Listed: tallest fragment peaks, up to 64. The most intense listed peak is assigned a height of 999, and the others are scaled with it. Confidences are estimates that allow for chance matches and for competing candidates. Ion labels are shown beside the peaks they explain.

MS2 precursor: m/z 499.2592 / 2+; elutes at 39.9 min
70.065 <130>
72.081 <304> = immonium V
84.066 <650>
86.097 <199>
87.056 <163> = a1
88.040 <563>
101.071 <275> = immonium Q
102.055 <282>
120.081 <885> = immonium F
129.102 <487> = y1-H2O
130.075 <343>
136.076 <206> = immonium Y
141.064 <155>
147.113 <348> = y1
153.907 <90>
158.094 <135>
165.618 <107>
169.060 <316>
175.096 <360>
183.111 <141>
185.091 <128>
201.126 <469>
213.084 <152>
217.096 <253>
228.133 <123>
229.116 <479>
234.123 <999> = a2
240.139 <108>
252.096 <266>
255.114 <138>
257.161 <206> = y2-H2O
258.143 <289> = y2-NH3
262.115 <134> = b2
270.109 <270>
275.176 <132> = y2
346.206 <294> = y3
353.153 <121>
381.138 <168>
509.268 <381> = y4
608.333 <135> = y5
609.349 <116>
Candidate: NFQVYAQK - very high, 99%
PTMs: none; Chemical formula: C46H68N12O13; Precursor error: +1.0 ppm; Share of listed intensity explained: 46%; Protein: ATP synthase gamma chain (atpG, Q97PT5); Species: Streptococcus pneumoniae; Precursor neutral mass: 996.504 Da; Order not fixed by the main ion series: N1-F2

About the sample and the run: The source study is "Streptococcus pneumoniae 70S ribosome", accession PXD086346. The sample derives from Streptococcus pneumoniae TIGR4. The study checks for ribosomal protein bL27 and its N-terminal processing in purified 70S ribosomes of Streptococcus pneumoniae. Ribosomes from wild-type TIGR4 are compared with those from a TIGR4 mutant lacking the Prp protease, one run each. Conditions of this sample: strain: TIGR4; material: purified 70S ribosome; genotype: wild type; extract: in-gel trypsin digest, three gel slices. The protease used was trypsin. Acquired on Q Exactive HF.